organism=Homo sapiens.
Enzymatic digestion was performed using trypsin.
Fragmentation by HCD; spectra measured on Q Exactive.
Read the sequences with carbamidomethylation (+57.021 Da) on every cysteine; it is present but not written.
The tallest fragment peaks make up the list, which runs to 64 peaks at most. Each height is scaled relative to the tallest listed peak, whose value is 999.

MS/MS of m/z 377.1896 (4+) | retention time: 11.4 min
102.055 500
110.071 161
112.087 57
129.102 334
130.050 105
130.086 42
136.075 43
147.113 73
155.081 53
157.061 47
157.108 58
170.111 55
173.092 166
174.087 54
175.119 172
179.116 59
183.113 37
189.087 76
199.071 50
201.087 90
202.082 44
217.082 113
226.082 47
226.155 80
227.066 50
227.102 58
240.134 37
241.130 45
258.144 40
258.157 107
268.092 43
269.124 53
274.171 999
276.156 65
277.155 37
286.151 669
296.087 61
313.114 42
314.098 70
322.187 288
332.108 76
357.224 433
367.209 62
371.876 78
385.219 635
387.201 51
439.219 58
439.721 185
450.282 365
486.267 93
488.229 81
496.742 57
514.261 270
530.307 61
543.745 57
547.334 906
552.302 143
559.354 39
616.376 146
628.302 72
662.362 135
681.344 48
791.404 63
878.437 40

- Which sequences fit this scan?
    REVENSEDPKFR, secure, 99%

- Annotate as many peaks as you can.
  y1 = 175.119; y2 = 322.187; y3 = 450.282; y4 = 547.334; y4^2+ = 274.171; y5 = 662.362; y6 = 791.404; y7 = 878.437; y7^2+ = 439.721; y8^2+ = 496.742; b2 = 286.151; b3 = 385.219; b4 = 514.261; b5 = 628.302; y1-18 = 157.108; y4-17 = 530.307; y6-18^2+ = 387.201; y8-17^2+ = 488.229; b2-17 = 269.124; b3-18 = 367.209; a2 = 258.157; a3 = 357.224; a4 = 486.267; NS-28 internal = 174.087; SE-28 internal = 189.087; SE-18 internal = 199.071; NS internal = 202.082; SE internal = 217.082; PK internal = 226.155; SED-18 internal = 314.098; SED internal = 332.108; imm. E = 102.055; imm. R-17 = 112.087

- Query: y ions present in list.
  y1, y2, y3, y4, y5, y6, y7 and y8.

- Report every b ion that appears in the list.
  b2, b3, b4 and b5.

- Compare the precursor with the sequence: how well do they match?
  Theory gives m/z 377.1890; the error is then +1.5 ppm.

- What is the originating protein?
  Vinculin (VCL, P18206), residues 769 to 780.